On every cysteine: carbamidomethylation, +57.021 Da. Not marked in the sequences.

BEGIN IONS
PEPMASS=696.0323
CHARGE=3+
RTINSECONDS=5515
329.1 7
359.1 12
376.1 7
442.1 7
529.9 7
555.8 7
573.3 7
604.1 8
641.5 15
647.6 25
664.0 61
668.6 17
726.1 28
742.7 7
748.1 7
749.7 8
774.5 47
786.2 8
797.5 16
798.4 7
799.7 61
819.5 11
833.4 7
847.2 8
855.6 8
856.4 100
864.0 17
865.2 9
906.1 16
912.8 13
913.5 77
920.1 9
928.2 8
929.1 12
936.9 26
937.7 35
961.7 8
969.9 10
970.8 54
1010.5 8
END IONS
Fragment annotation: b3+ (329.1), y3-NH3+ (359.1), y3+ (376.1), b4+ (442.1), y9-H2O++ (529.9), b12++ (604.1), b6+ (641.5), b13++ (668.6), b14++ (726.1), b15++ (799.7), b16++ (856.4), b17++ (913.5), y17++ (936.9), b18++ (969.9), b10+ (1010.5)
ID: NVDIKAKGALPVEDFINNE
Probability correct: 99%
Modified residues: none | Monoisotopic mass: 2085.0742 Da | Share of listed intensity explained: 48% | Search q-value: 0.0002 | From protein: NURS complex subunit pir2 (pir2, O94326) | Order taken from the database: N1-V2, K5-A6, K7-L10, P11-V12

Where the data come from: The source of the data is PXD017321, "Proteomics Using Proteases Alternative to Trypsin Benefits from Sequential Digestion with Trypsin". Biological source: Schizosaccharomyces pombe OY26. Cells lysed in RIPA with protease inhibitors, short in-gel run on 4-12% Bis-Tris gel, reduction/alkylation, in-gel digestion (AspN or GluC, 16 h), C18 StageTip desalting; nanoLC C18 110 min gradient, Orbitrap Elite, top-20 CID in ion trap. Sample conditions: strain: oy26; material: whole cell lysate; extract: in-gel digest with GluC. Proteins were cut into peptides with Glu-C. How were the spectra acquired? On LTQ Orbitrap Elite, using CID. Fragment tolerance: 0.5 m/z.